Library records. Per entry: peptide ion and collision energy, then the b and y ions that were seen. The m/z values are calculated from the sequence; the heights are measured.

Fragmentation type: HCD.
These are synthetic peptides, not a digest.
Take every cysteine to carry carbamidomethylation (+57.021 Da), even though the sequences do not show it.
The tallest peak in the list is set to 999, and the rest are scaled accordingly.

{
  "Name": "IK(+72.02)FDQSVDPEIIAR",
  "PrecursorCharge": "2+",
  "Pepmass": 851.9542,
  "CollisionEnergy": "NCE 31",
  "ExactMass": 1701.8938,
  "MZ": [175.119, 246.156, 314.207, 359.240, 407.227, 456.761, 461.276, 472.324, 500.277, 576.303, 601.367, 616.296, 698.420, 704.361, 764.898, 791.393, 795.412, 813.446, 912.515, 999.547, 1005.489, 1102.542, 1127.605, 1231.584, 1242.632, 1344.668, 1389.701],
  "intensity": [711, 268, 999, 246, 9, 28, 168, 191, 253, 74, 11, 29, 979, 132, 34, 42, 54, 277, 111, 175, 24, 11, 82, 18, 88, 24, 123],
  "ann": ["y1", "y2", "b2", "y3", "y7++", "y8++", "b3", "y4", "y9++", "b4", "y5", "b10++", "y6", "b5", "b13++", "b6", "y13++", "y7", "y8", "y9", "b8", "b9", "y10", "b10", "y11", "b11", "y12"]
}

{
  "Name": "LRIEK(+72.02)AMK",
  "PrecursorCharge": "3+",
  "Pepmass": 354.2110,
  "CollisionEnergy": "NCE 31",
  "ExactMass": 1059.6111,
  "MZ": [135.600, 139.580, 147.113, 192.142, 256.663, 270.192, 278.153, 349.190, 356.721, 383.277, 392.240, 396.220, 457.760, 474.271, 512.319, 549.307, 678.349, 712.435, 783.472, 791.433],
  "intensity": [13, 7, 999, 4, 52, 502, 513, 530, 48, 170, 66, 52, 42, 449, 309, 255, 47, 95, 141, 8],
  "ann": ["b2++", "y2++", "y1", "b3++", "b4++", "b2", "y2", "y3", "b5++", "b3", "b6++", "y6++", "b7++", "y7++", "b4", "y4", "y5", "b5", "b6", "y6"]
}

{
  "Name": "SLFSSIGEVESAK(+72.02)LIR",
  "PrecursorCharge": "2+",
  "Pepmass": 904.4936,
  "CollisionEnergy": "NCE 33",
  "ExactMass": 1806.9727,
  "MZ": [175.119, 201.123, 288.203, 348.192, 401.287, 435.224, 522.256, 601.403, 635.340, 672.440, 704.354, 759.472, 817.438, 821.404, 888.515, 987.583, 1116.626, 1173.647, 1286.731, 1373.763, 1460.796, 1607.864],
  "intensity": [87, 185, 44, 112, 47, 35, 15, 51, 7, 46, 12, 173, 36, 11, 289, 276, 167, 999, 215, 164, 181, 42],
  "ann": ["y1", "b2", "y2", "b3", "y3", "b4", "b5", "y4", "b6", "y5", "b13++", "y6", "b15++", "b8", "y7", "y8", "y9", "y10", "y11", "y12", "y13", "y14"]
}

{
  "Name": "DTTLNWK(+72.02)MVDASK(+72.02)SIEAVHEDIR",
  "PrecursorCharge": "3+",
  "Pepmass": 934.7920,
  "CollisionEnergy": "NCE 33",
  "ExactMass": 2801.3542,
  "MZ": [175.119, 217.082, 288.203, 403.230, 466.230, 532.273, 669.331, 768.400, 821.408, 839.437, 870.942, 936.462, 968.480, 1081.564, 1168.596, 1368.712, 1526.781],
  "intensity": [778, 98, 999, 304, 142, 195, 493, 330, 121, 227, 297, 215, 358, 240, 397, 216, 150],
  "ann": ["y1", "b2", "y2", "y3", "b7++", "y4", "y5", "y6", "y14++", "y7", "y15++", "y16++", "y8", "y9", "y10", "y11", "y13"]
}

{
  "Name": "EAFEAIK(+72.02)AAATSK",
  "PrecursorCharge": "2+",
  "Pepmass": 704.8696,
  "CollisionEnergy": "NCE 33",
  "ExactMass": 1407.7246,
  "MZ": [147.113, 201.087, 234.145, 335.193, 348.155, 374.714, 406.230, 431.256, 466.774, 477.198, 477.267, 531.295, 548.235, 548.304, 748.420, 861.435, 861.504, 932.541, 1061.584, 1208.652],
  "intensity": [328, 564, 282, 324, 524, 48, 331, 62, 33, 86, 400, 87, 95, 722, 999, 19, 580, 710, 402, 152],
  "ann": ["y1", "b2", "y2", "y3", "b3", "y7++", "y4", "y8++", "y9++", "b4", "y5", "y10++", "b5", "y6", "y7", "b7", "y8", "y9", "y10", "y11"]
}

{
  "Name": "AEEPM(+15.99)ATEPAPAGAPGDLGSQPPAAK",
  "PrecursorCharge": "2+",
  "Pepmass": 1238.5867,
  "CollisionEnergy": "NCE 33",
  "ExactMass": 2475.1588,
  "MZ": [330.130, 386.240, 483.293, 717.373, 746.303, 755.405, 868.489, 875.345, 1137.590, 1208.627, 1265.648, 1433.738, 1601.828],
  "intensity": [104, 122, 999, 70, 150, 92, 157, 137, 498, 101, 138, 430, 491],
  "ann": ["b3", "y4", "y5", "y16++", "b7", "y8", "y9", "b8", "y12", "y13", "y14", "y16", "y18"]
}